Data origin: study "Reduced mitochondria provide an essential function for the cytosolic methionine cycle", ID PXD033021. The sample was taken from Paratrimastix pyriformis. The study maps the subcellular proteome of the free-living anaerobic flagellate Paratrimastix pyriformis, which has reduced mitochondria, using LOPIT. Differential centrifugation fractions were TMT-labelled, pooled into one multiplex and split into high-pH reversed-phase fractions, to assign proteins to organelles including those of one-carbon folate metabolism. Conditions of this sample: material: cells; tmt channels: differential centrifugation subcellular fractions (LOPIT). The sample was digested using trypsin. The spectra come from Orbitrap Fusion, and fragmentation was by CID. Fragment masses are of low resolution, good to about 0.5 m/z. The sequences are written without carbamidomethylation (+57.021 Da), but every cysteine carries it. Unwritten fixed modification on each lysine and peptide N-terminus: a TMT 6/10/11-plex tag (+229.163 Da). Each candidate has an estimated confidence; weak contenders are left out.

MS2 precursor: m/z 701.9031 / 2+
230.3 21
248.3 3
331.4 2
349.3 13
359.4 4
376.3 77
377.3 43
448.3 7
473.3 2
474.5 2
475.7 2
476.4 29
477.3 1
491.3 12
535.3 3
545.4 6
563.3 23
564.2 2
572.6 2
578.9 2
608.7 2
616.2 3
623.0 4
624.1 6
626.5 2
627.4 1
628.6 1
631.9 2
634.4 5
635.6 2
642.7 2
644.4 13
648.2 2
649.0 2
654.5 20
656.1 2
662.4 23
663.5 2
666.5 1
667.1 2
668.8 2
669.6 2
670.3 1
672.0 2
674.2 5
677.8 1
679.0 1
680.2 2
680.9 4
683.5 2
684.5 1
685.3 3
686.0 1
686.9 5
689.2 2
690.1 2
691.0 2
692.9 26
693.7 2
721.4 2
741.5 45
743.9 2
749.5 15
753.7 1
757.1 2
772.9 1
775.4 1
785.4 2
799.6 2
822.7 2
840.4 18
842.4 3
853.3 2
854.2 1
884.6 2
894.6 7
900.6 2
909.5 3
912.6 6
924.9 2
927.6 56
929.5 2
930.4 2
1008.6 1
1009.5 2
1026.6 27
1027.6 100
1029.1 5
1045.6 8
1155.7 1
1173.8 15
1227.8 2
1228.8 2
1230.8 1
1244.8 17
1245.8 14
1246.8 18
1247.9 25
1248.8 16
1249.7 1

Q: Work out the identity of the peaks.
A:
376.3: y1 +K
491.3: y2 +D
654.5: y3 +Y
741.5: y4 +S
840.4: y5 +V
927.6: y6 +S
1026.6: y7 +V
476.4: b2 +FV
563.3: b3 +S
662.4: b4 +V
749.5: b5 +S
912.6: b6 +Y
1027.6: b7 +D
359.4: y1-NH3
909.5: y6-H2O
545.4: b3-H2O
644.4: b4-H2O
894.6: b6-H2O
349.3: a1
448.3: a2
535.3: a3
884.6: a6
692.9: p-H2O 2+
477.3: b2 M+1
564.2: b3 M+1
663.5: b4 M+1

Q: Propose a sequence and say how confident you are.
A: FVSVSYDK 99%

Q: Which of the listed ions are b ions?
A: b2, b3, b4, b5, b6 and b7.

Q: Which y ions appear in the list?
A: y1, y2, y3, y4, y5, y6 and y7.

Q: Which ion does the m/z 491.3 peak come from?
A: The peak at m/z 491.3 is y2: the last 2 residues (DK), charge 1+.